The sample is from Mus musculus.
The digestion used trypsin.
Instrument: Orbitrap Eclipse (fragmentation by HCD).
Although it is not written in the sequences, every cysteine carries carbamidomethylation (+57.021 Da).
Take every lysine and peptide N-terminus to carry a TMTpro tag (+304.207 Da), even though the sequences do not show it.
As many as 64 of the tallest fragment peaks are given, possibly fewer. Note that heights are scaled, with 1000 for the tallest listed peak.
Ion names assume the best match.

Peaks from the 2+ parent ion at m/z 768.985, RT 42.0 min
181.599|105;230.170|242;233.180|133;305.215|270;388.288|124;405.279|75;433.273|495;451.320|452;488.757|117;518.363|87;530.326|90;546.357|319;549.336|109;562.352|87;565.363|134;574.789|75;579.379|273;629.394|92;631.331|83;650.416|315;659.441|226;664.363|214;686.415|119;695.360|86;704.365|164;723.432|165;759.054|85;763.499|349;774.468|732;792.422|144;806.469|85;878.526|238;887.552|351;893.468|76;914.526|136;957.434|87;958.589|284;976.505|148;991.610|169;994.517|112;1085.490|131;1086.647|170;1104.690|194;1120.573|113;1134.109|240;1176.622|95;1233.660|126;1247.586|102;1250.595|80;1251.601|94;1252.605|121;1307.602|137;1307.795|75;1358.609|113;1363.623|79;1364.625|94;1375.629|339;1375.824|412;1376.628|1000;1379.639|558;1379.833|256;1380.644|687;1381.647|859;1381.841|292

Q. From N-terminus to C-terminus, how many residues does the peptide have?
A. Peptide length = 8 residues.

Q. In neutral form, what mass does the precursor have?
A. In daltons, 1535.955, from (m/z − 1.00728) × 2.

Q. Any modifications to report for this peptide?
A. No, none to report.

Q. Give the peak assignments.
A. 451.320 is y1, 579.379 is y2, 650.416 is y3, 763.499 is y4, 878.526 is y5, 991.610 is y6, 1104.690 is y7, 433.273 is b1, 546.357 is b2, 659.441 is b3, 774.468 is b4, 887.552 is b5, 958.589 is b6, 1086.647 is b7, 562.352 is y2-NH3, 405.279 is a1, 518.363 is a2, 305.215 is cleaved tag

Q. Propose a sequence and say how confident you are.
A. QLLDLAQK (confidence 99%)

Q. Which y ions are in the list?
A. y1, y2, y3, y4, y5, y6 and y7.

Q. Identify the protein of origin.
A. Cytochrome b-c1 complex subunit 1, mitochondrial (Uqcrc1, Q9CZ13), residues 241 to 248.